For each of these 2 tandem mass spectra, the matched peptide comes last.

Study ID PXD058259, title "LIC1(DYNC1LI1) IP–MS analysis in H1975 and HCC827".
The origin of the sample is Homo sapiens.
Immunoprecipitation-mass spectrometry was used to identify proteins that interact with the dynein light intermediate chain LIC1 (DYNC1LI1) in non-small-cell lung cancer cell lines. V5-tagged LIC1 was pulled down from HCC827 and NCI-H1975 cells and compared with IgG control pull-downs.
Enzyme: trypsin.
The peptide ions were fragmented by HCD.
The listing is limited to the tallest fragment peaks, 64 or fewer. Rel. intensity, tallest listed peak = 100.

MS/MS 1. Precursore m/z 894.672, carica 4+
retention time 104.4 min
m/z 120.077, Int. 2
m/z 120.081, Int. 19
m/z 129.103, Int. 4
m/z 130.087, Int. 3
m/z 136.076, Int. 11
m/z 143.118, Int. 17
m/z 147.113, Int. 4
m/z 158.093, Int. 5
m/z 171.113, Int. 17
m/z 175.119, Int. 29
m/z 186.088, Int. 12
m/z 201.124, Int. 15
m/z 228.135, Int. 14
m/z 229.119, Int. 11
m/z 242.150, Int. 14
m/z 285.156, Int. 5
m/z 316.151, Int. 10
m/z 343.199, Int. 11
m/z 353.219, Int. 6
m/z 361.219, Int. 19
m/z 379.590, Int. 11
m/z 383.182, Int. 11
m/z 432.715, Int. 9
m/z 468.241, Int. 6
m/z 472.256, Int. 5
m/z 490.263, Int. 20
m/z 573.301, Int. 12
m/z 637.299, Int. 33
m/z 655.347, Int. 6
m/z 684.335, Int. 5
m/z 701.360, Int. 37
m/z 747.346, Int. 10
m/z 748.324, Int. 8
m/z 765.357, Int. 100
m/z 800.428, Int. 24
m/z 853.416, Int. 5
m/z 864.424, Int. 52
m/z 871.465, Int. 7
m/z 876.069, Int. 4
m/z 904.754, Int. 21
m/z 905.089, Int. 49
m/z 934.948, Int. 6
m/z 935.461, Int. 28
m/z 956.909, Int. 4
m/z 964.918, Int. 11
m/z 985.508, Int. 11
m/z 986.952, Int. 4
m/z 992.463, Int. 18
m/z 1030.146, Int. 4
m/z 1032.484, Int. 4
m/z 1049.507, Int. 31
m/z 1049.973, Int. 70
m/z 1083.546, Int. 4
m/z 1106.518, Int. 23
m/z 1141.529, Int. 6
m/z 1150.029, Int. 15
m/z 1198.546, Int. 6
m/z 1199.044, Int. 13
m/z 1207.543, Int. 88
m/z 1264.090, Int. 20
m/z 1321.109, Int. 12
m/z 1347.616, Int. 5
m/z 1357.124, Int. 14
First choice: GLATFC[Carbamidomethyl]LDKDALRDEYDDLSDLNAVQM[Oxidation]ESVR, 99%
Formula: C150H239N41O56S2 | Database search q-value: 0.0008 | From protein: Membrane-associated progesterone receptor component 2 (PGRMC2, O15173) | Species: Homo sapiens | Neutral mass: 3574.659 Da | Residues the ladder does not order: G1-L2, C6-E15, M27-E28, S29-V30
Interpreted peaks:
Imm-F	120.081
Imm-Y	136.076
a2	143.118
y1-17	158.093
b2	171.113
y1	175.119
internal-NA	186.088
internal-LS	201.124
internal-LN	228.135
internal-LD	229.119
b3	242.150
internal-NAV	285.156
internal-DLS	316.151
b4	343.199
y3	361.219
y6(2+)	383.182
y7(2+)	432.715
b5-18	472.256
b5	490.263
y5-64	573.301
y5	637.299
y6-64	701.360
y6-18	747.346
y6-17	748.324
y6	765.357
y7-64	800.428
b15(2+)	853.416
y7	864.424
y8-64	871.465
b24(3+)	904.754
b24(3+) M+1	905.089
b16(2+)	934.948
y8	935.461
y9-64	985.508
b17(2+)	992.463
y9-17	1032.484
y9	1049.507
b18(2+)	1049.973
b19(2+)	1106.518
b20-17(2+)	1141.529
b20(2+)	1150.029
b21-18(2+)	1198.546
b21-18(2+) M+1	1199.044
b21(2+)	1207.543
b22(2+)	1264.090
b23(2+)	1321.109
y12-17	1347.616

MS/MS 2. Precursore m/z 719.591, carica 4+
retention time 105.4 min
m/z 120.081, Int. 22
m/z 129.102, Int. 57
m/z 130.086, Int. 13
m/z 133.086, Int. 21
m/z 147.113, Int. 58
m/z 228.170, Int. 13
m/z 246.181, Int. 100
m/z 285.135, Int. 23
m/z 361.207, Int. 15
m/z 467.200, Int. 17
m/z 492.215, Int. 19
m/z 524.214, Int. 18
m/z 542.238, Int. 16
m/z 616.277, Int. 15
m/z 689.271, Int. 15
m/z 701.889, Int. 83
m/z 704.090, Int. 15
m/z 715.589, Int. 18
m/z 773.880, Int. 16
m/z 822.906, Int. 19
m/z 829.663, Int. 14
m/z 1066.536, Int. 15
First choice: HFEQM[Oxidation]KDDAIVC[Carbamidomethyl]NIGHFDVEIDVK, 90%
Formula: C125H191N33O41S2 | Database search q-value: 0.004 | From protein: Adenosylhomocysteinase (AHCY, P23526) | Species: Homo sapiens | Neutral mass: 2874.335 Da | Residues the ladder does not order: H1-F2, E3-Q4, K6-D8, A9-I10, V11-I21
Interpreted peaks:
Imm-F	120.081
y1-18	129.102
y1-17	130.086
y1	147.113
y2-18	228.170
y2	246.181
b2	285.135
y3	361.207
b8(2+)	524.214
b4	542.238
b10(2+)	616.277
b5	689.271
y14(2+)	822.906